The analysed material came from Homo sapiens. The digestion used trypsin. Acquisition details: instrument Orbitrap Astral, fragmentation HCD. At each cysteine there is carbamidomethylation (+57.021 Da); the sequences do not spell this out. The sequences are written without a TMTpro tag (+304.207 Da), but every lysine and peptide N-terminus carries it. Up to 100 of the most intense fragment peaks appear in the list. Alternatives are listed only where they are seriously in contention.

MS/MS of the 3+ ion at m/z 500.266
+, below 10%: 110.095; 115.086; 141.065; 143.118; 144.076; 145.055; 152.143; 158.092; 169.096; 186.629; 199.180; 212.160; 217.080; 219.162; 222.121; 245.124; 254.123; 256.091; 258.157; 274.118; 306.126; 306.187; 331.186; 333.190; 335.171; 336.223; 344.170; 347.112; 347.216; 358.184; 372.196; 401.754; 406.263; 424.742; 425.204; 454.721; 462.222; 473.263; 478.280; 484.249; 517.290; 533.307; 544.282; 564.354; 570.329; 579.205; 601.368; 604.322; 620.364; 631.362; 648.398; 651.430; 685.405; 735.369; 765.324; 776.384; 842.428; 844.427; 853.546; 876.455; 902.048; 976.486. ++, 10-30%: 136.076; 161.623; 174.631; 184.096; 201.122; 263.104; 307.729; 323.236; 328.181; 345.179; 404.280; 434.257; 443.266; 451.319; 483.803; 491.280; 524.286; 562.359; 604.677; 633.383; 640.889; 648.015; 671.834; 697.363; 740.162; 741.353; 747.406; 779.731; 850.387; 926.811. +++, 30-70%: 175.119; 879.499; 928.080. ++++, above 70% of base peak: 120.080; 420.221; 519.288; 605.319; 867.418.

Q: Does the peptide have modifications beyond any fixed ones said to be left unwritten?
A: Negative.

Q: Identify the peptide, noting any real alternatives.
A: EGNFDIVSGTR
Assignment confidence: very strong, 99%
Other contenders: none

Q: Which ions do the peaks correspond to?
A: y5 (519.288); b3 (605.319); b5 (867.418); Imm-F (120.080); y4 (420.221); y1 (175.119); b1 (434.257); int VSGT (345.179); int FD (263.104); y7 (747.406); b2 (491.280); b5-NH3 (850.387); b4-NH3 (735.369); y1-NH3 (158.092); y8-H2O (876.455); a1 (406.263); b2-H2O (473.263); y2-H2O (258.157); y3 (333.190)

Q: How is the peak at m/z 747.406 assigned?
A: The signal at m/z 747.406 corresponds to y7, namely the last 7 residues (DIVSGTR), charge 1+.